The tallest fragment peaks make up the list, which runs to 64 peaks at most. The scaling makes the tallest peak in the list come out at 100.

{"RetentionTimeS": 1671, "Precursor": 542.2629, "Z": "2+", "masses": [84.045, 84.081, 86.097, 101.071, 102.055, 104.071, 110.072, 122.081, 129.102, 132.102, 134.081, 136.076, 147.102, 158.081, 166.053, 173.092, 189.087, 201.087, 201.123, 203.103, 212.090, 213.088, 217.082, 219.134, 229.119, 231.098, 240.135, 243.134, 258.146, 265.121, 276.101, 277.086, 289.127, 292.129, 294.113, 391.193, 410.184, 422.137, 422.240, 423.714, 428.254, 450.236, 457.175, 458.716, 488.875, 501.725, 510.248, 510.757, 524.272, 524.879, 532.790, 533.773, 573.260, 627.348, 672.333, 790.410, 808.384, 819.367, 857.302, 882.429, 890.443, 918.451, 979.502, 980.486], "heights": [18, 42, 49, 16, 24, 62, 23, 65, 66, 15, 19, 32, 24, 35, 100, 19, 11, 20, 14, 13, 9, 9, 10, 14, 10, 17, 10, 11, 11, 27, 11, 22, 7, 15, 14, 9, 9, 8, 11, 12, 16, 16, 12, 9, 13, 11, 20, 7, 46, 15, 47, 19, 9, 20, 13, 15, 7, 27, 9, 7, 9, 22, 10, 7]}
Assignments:
* 166.05 = y1+
* 84.08 = imm(K-NH3)
* 136.08 = imm(Y)
* 102.06 = imm(E)
* 277.09 = y2-NH3+
* 627.35 = b6+
* 84.05 = imm(E-H2O)
* 101.07 = imm(Q)
* 428.25 = b4+
* 790.41 = b7+
* 294.11 = y2+
* 457.18 = y3+
* 276.10 = y2-H2O+
* 258.15 = b2+
* 240.14 = b2-H2O+
ID: KEAVAQYQM[+15.9949] 0.99
Calculated monoisotopic mass: 1082.5066 Da; Intensity explained: 28%; Bonds covered: 5 of 8; Order taken from the database: K1-E2, A3-V4, A5-Q6

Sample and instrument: Organism of origin: Homo sapiens. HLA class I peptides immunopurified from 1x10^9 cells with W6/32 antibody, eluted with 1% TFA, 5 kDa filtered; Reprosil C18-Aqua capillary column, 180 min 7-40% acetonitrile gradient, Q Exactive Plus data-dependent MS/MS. Recorded for this sample: strain: HMy2.C1R transfected with HLA-B*40:02; material: B lymphoblastoid cells; extract: HLA class I-bound peptides (W6/32 immunoaffinity, acid elution). Digestion: none; peptides measured without protease treatment. How were the ions fragmented? By HCD.